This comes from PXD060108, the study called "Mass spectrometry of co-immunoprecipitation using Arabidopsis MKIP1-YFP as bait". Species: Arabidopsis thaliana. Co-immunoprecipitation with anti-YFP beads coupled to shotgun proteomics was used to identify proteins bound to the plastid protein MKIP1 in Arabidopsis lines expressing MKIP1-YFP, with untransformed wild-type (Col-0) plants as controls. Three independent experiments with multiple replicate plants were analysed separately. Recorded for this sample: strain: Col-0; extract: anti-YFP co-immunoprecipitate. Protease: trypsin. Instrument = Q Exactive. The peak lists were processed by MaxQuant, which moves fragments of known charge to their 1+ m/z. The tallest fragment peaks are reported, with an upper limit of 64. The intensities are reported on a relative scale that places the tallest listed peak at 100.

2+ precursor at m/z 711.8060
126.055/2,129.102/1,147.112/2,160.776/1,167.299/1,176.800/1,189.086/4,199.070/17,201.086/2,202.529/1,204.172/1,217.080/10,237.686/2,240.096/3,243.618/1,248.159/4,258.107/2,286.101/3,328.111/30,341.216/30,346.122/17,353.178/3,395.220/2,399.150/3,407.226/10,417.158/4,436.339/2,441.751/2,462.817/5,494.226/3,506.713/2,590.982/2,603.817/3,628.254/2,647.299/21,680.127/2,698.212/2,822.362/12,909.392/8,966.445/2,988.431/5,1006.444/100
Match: DTEAPSGGVDDMTK (confidence 99%)
Modifications: none | Formula: C56H91N15O26S | Calculated mass: 1421.5980 Da | Precursor neutral mass: 1421.597 Da
Peak assignments: y1-18 129.102 | y1 147.112 | a2 189.086 | b2-18 199.070 | internal-EA 201.086 | b2 217.080 | y2 248.159 | b3-18 328.111 | b3 346.122 | b4-18 399.150 | b4 417.158 | y4 494.226 | y8 822.362 | y9 909.392 | y10-18 988.431 | y10 1006.444